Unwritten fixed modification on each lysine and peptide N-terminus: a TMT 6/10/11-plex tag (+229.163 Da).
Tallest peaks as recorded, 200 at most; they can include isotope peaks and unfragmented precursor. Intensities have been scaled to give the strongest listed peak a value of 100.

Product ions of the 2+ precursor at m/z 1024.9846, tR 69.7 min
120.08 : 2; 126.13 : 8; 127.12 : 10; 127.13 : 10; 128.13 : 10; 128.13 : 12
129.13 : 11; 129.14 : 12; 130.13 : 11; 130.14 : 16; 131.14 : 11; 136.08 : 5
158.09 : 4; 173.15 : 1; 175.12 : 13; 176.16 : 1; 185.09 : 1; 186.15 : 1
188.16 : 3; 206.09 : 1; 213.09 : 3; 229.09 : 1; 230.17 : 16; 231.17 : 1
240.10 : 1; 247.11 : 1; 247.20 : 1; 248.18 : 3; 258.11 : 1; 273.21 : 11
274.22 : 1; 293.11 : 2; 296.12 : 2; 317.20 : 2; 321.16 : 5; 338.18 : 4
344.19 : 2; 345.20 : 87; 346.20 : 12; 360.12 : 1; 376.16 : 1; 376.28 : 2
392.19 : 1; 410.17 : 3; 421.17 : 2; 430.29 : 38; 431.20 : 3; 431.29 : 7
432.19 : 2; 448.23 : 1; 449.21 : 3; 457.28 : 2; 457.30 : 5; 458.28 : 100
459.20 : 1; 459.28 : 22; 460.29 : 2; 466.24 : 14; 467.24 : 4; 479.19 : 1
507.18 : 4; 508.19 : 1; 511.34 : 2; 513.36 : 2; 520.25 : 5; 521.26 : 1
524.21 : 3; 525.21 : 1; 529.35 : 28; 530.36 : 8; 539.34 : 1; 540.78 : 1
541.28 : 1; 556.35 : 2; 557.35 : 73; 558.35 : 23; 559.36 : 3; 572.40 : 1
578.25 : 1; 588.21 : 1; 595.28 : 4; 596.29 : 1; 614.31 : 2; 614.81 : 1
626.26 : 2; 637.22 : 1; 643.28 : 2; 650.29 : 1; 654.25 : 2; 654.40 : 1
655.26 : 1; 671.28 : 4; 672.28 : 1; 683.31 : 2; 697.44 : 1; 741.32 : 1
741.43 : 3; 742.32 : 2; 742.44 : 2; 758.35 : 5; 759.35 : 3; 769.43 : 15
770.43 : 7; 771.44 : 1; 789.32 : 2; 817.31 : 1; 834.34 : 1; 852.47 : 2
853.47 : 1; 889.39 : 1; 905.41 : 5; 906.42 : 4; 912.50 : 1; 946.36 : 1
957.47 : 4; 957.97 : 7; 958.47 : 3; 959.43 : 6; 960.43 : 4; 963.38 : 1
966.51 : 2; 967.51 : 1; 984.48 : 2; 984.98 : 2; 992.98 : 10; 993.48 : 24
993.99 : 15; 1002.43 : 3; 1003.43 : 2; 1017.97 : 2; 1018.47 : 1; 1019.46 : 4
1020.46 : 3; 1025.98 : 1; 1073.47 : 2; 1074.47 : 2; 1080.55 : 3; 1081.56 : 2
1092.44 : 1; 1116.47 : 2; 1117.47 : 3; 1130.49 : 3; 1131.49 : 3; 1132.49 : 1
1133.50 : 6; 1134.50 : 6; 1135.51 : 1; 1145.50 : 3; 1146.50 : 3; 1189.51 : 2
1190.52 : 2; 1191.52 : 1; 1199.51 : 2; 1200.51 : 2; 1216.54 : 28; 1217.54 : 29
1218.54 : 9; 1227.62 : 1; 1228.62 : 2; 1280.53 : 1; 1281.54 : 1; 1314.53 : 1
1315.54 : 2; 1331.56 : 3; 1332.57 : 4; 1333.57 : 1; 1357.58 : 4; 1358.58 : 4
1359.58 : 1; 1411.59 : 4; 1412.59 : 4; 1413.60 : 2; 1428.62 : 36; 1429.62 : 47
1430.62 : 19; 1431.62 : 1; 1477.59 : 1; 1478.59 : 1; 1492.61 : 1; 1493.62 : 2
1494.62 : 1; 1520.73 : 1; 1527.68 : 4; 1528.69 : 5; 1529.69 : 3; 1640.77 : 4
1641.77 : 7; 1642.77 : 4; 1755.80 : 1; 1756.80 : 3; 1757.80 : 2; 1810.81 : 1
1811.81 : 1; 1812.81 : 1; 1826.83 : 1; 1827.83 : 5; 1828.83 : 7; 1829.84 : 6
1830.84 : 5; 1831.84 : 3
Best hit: DLVPDM[+15.9949]NNFYEQYR (99%)
Modifications: oxidation on M6
Calculated monoisotopic mass: 2047.9512 Da
Precursor error: +1.7 ppm
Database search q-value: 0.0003
Protein: Succinate dehydrogenase [ubiquinone] iron-sulfur subunit, mitochondrial (SdhB, P21914)
Position in protein: 145-158
Observed mass: 2047.955 Da
Order not fixed by the main ion series: none
Labelled peaks: 458.28 b2, 345.20 b1, 557.35 b3, 1429.62 y11-CH4SO M+1, 430.29 a2, 1428.62 y11-CH4SO, 1217.54 y9-CH4SO M+1, 529.35 a3, 1216.54 y9-CH4SO, 558.35 b3 M+1, 459.28 b2 M+1, 1430.62 y11-CH4SO M+2, 230.17 cleaved tag, 130.14 reporter ion, 769.43 b5, 466.24 y3, 175.12 y1, 129.14 reporter ion, 128.13 reporter ion, 346.20 b1 M+1, 129.13 reporter ion, 131.14 reporter ion, 130.13 reporter ion, 127.13 reporter ion, 128.13 reporter ion, 127.12 reporter ion, 992.98 parent-CH4SO++, 1218.54 y9-CH4SO M+2, 126.13 reporter ion, 530.36 a3 M+1, 431.29 a2 M+1, 770.43 b5 M+1, 1133.50 y8, 1134.50 y8 M+1, 1528.69 y12-CH4SO M+1, 321.16 y2-NH3, 905.41 y6, 758.35 y5, 136.08 Imm-Y, 1019.46 y7, 595.28 y4, 158.09 y1-NH3, 338.18 y2, 467.24 y3 M+1, 1527.68 y12-CH4SO, 1640.77 y13-CH4SO, 1332.57 y10-CH4SO M+1, 906.42 y6 M+1, 741.43 a5, 449.21 y3-NH3, 1331.56 y10-CH4SO, 213.09 int. PD, 1080.55 b8-CH4SO, 1020.46 y7 M+1, 1529.69 y12-CH4SO M+2, 1002.43 y7-NH3, 1117.47 y8-NH3 M+1, 559.36 b3 M+2, 759.35 y5 M+1, 1116.47 y8-NH3, 120.08 Imm-F, 966.51 b7-CH4SO, 293.11 int. YE, 1003.43 y7-NH3 M+1, 1493.62 y11 M+1, 317.20 a1, 460.29 b2 M+2, 1081.56 b8-CH4SO M+1, 421.17 int. YEQ, 742.44 a5 M+1, 1228.62 b9-CH4SO M+1, 852.47 b6-CH4SO, 1227.62 b9-CH4SO, 376.16 int. NNF, 1135.51 y8 M+2, 258.11 int. EQ, 1494.62 y11 M+2, 360.12 int. PDM[+15.9949], 448.23 y3-H2O, 1492.61 y11, 967.51 b7-CH4SO M+1, 1333.57 y10-CH4SO M+2, 741.32 y5-NH3, 240.10 int. EQ-H2O, 771.44 b5 M+2, 596.29 y4 M+1, 1431.62 y11-CH4SO M+3, 231.17 cleaved tag M+1, 853.47 b6-CH4SO M+1, 1280.53 y9, 229.09 int. NN, 539.34 b3-H2O, 654.40 b4, 185.09 int. PD-CO, 588.21 int. PDM[+15.9949]NN, 578.25 y4-NH3, 1281.54 y9 M+1

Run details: The sample was obtained from Drosophila melanogaster. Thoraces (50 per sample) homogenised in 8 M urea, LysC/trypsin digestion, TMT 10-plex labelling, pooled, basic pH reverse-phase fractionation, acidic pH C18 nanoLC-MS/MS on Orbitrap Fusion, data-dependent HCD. Sample conditions: run type: fraction series; strain: w1118; material: thorax (skeletal muscle), male; mixed conditions: age 1 week and 8 weeks; fraction: 9. Proteolysis: trypsin. The spectra come from Orbitrap Fusion, and fragmentation was by HCD.